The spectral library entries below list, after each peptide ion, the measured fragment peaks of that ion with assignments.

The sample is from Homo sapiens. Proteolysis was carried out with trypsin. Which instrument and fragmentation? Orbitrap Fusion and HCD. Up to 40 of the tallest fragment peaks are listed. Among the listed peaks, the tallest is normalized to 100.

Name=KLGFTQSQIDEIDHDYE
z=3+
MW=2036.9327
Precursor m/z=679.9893
"m/z","Abundance","annotation"
"148.061","21","y(1)"
"204.135","12",""
"216.098","13",""
"249.100","15",""
"253.094","15",""
"267.110","20",""
"305.184","32",""
"368.123","14","internal DHD"
"375.204","18",""
"418.268","20",""
"496.212","13",""
"501.209","34",""
"510.215","62",""
"529.308","20",""
"544.245","12",""
"546.329","25",""
"552.758","22",""
"557.752","13",""
"563.210","14","y(4)"
"566.757","40",""
"610.248","13",""
"645.396","44",""
"675.387","21","b(6)"
"678.237","21","y(5)"
"725.276","20",""
"753.316","11",""
"762.416","14","b(7)"
"791.323","14","y(6)"
"792.465","100",""
"864.418","20","b(15)++"
"888.343","12",""
"890.479","44","b(8)"
"905.549","47",""
"920.363","16","y(7)"
"1001.412","28",""
"1019.419","38",""
"1035.393","50","y(8)"
"1114.498","13",""
"1132.495","25",""
"1148.476","17","y(9)"
//
Match confidence: 99%

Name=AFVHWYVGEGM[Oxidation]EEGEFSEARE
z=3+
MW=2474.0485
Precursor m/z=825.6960
"m/z","Abundance","annotation"
"175.120","6",""
"187.072","9","internal GE"
"205.065","8","internal GM[Oxidation]"
"219.114","6","b(2)"
"244.094","8","internal GEG"
"304.164","7","y(2)"
"334.107","9","internal EGM[Oxidation]"
"375.200","23","y(3)"
"391.128","5","internal GEGM[Oxidation]"
"455.243","17","b(4)"
"504.243","15","y(4)"
"573.778","5","b(10)++"
"586.285","6",""
"591.276","46","y(5)"
"613.327","9","a(5)"
"641.322","22","b(5)"
"692.355","5",""
"738.344","60","y(6)"
"744.336","4",""
"776.393","7","a(6)"
"777.371","5",""
"778.362","4",""
"804.384","35","b(6)"
"817.401","6",""
"867.387","18","y(7)"
"875.461","5","a(7)"
"903.454","48","b(7)"
"906.419","7",""
"907.411","5",""
"924.409","100","y(8)"
"960.476","13","b(8)"
"1035.443","11","y(9)-H2O"
"1053.442","35","y(9)"
"1089.516","21","b(9)"
"1146.539","28","b(10)"
"1164.482","10",""
"1181.612","5",""
"1182.493","26","y(10)"
"1293.583","8","b(11)"
"1422.625","5","b(12)"
//
Match confidence: 99%

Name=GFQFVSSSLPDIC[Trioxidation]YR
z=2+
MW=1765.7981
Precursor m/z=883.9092
"m/z","Abundance","annotation"
"159.092","10",""
"175.120","100","y(1)"
"205.098","6","b(2)"
"246.125","6",""
"272.071","38",""
"274.120","13",""
"284.173","12",""
"333.158","20","b(3)"
"338.184","59","y(2)"
"373.119","6",""
"384.087","10",""
"387.205","7",""
"401.114","78",""
"403.113","15",""
"472.188","17",""
"480.227","11","b(4)"
"489.178","22","y(3)"
"500.183","31",""
"502.173","6",""
"579.295","6","b(5)"
"767.379","6",""
"805.358","6",""
"814.343","68","y(6)"
"824.391","7",""
"824.894","8",""
"880.933","10",""
"881.433","13",""
"932.453","6",""
"973.975","7",""
"974.476","11",""
"1008.991","6",""
"1017.491","16",""
"1017.991","30",""
"1074.029","6",""
"1074.535","18",""
"1132.530","10",""
"1133.536","12",""
"1246.616","7",""
"1347.672","6",""
"1647.780","6",""
//
Match confidence: 90%